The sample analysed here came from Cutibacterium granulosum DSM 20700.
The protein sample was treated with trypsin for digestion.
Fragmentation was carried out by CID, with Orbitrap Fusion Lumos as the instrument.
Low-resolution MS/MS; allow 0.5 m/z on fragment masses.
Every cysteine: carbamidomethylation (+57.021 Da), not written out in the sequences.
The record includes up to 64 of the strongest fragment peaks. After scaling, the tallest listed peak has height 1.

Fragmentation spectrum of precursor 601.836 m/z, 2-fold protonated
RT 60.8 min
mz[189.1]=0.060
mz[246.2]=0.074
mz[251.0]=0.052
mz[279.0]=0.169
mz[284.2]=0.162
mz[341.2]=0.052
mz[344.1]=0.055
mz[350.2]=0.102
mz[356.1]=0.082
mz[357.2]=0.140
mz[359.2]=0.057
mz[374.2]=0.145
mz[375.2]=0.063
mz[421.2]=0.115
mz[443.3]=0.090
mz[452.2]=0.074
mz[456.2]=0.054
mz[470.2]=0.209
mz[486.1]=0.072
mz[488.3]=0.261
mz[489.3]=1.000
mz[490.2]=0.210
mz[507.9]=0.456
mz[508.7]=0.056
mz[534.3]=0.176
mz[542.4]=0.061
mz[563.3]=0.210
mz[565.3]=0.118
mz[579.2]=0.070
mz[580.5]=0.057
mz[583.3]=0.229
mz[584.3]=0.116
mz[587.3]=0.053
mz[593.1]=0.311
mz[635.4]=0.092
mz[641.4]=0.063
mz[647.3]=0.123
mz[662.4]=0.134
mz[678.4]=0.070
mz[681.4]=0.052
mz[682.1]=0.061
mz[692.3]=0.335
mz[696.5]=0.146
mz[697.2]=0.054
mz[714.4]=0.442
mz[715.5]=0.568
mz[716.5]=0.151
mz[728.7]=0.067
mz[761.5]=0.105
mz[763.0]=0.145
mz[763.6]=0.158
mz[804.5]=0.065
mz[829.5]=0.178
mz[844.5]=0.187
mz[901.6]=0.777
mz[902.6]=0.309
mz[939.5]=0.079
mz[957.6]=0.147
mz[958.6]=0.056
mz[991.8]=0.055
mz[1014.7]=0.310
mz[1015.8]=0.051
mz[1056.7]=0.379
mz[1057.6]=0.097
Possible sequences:
- STLGELLDQVK: very high
Chemical formula: C52H91N13O19
Calculated mass: 1201.6554 Da
Share of listed intensity explained: 67%
Backbone bonds with an ion: 8 of 10
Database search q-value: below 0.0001
Species: Cutibacterium granulosum
Neutral mass: 1201.657 Da
Residues the ladder does not order: S1-T2
Peak assignments:
mz[189.1]=0.060 [b2]
mz[246.2]=0.074 [y2]
mz[251.0]=0.052 [unassigned]
mz[279.0]=0.169 [unassigned]
mz[284.2]=0.162 [b3-H2O]
mz[341.2]=0.052 [b4-H2O]
mz[344.1]=0.055 [unassigned]
mz[350.2]=0.102 [unassigned]
mz[356.1]=0.082 [unassigned]
mz[357.2]=0.140 [y3-NH3]
mz[359.2]=0.057 [b4]
mz[374.2]=0.145 [y3]
mz[375.2]=0.063 [unassigned]
mz[421.2]=0.115 [unassigned]
mz[443.3]=0.090 [unassigned]
mz[452.2]=0.074 [unassigned]
mz[456.2]=0.054 [unassigned]
mz[470.2]=0.209 [unassigned]
mz[486.1]=0.072 [unassigned]
mz[488.3]=0.261 [b5]
mz[489.3]=1.000 [y4]
mz[490.2]=0.210 [y4 isotope]
mz[507.9]=0.456 [y9^2+]
mz[508.7]=0.056 [unassigned]
mz[534.3]=0.176 [unassigned]
mz[542.4]=0.061 [unassigned]
mz[563.3]=0.210 [unassigned]
mz[565.3]=0.118 [unassigned]
mz[579.2]=0.070 [unassigned]
mz[580.5]=0.057 [unassigned]
mz[583.3]=0.229 [b6-H2O]
mz[584.3]=0.116 [b6-H2O isotope]
mz[587.3]=0.053 [unassigned]
mz[593.1]=0.311 [p-H2O^2+]
mz[635.4]=0.092 [unassigned]
mz[641.4]=0.063 [unassigned]
mz[647.3]=0.123 [unassigned]
mz[662.4]=0.134 [unassigned]
mz[678.4]=0.070 [unassigned]
mz[681.4]=0.052 [unassigned]
mz[682.1]=0.061 [unassigned]
mz[692.3]=0.335 [unassigned]
mz[696.5]=0.146 [b7-H2O]
mz[697.2]=0.054 [unassigned]
mz[714.4]=0.442 [b7]
mz[715.5]=0.568 [y6]
mz[716.5]=0.151 [y6 isotope]
mz[728.7]=0.067 [unassigned]
mz[761.5]=0.105 [unassigned]
mz[763.0]=0.145 [unassigned]
mz[763.6]=0.158 [unassigned]
mz[804.5]=0.065 [unassigned]
mz[829.5]=0.178 [b8]
mz[844.5]=0.187 [y7]
mz[901.6]=0.777 [y8]
mz[902.6]=0.309 [y8 isotope]
mz[939.5]=0.079 [b9-H2O]
mz[957.6]=0.147 [b9]
mz[958.6]=0.056 [b9 isotope]
mz[991.8]=0.055 [unassigned]
mz[1014.7]=0.310 [y9]
mz[1015.8]=0.051 [y9 isotope]
mz[1056.7]=0.379 [b10]
mz[1057.6]=0.097 [b10 isotope]